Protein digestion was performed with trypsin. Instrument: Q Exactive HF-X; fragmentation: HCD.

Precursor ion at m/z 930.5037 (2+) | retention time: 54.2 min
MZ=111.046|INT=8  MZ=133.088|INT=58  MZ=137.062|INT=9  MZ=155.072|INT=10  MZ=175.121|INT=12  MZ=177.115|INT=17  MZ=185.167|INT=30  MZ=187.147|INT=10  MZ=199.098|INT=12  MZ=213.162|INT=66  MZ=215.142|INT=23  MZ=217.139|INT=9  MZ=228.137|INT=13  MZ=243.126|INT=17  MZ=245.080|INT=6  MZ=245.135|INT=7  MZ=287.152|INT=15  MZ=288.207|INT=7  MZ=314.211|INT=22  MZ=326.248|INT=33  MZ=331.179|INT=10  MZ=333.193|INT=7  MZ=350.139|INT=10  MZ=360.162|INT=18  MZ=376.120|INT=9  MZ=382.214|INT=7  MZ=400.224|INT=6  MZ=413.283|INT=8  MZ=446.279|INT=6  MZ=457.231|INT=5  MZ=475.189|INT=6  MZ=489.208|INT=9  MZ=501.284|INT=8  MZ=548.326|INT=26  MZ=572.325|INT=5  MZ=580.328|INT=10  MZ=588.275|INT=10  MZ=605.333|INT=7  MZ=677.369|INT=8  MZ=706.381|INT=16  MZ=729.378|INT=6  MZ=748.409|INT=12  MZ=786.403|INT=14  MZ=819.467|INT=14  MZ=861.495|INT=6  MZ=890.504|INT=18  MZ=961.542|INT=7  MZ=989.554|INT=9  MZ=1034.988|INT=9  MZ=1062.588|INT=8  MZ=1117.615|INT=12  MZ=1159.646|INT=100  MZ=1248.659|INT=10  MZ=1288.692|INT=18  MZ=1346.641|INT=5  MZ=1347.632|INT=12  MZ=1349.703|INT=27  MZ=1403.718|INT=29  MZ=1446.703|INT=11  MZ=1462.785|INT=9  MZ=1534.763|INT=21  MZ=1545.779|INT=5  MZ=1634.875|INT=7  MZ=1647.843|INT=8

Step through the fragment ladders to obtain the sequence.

Neutral precursor mass: 1858.993 Da, from m/z 930.5037 at charge 2+.

y ladder (C-terminus first), start = water + proton (19.018):
y1 175.121: +156.103 = R
y2 288.207: +113.086 = L/I
y ion 605.333: +317.126 = a gap that could be M + W
y ion 706.381: +101.048 = T
y ion 819.467: +113.086 = L/I
y ion 890.504: +71.037 = A
y ion 961.542: +71.038 = A
y ion 1062.588: +101.046 = T
y ion 1159.646: +97.058 = P
y ion 1288.692: +129.046 = E
y ion 1403.718: +115.026 = D
y ion 1534.763: +131.045 = M
y ion 1647.843: +113.080 = L/I
Interval from the last y ion to the full peptide (MH+): 212.16 = a gap that could be L/I + V

Take a proton (1.007) as the start and read the b series from the N-terminus:
b2 213.162: +212.155 = a gap that could be L/I + V
b3 326.248: +113.086 = L/I

What the steps support is [gap 212.155]LMDEPTAALT[gap 317.126]LR; they leave the rest open. L is written for L/I.

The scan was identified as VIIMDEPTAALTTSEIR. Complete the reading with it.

212.155 Da is VI, whose residues add up to 212.152.
317.126 Da is TSE, whose residues add up to 317.122.
Whole peptide: calculated 1858.971 Da, measured 1858.993.

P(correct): 99%
Annotated peaks: {"175.121": "y1", "185.167": "a2", "213.162": "b2", "217.139": "internal IM-CO", "245.080": "internal DE", "245.135": "internal IM", "288.207": "y2", "326.248": "b3", "360.162": "internal IMD", "376.120": "internal MDE", "400.224": "y3-NH3", "489.208": "internal IMDE", "580.328": "y11^2", "605.333": "y5", "706.381": "y6", "819.467": "y7", "890.504": "y8", "961.542": "y9", "1062.588": "y10", "1159.646": "y11", "1288.692": "y12", "1403.718": "y13", "1534.763": "y14", "1647.843": "y15"}
Likely also present: TLVVVDEDNENAILSAR, charge 2, m/z 929.49; its peaks: b2 215.142, b3 314.211, y3 333.193, b4 413.283, y4 446.279, y12 1346.641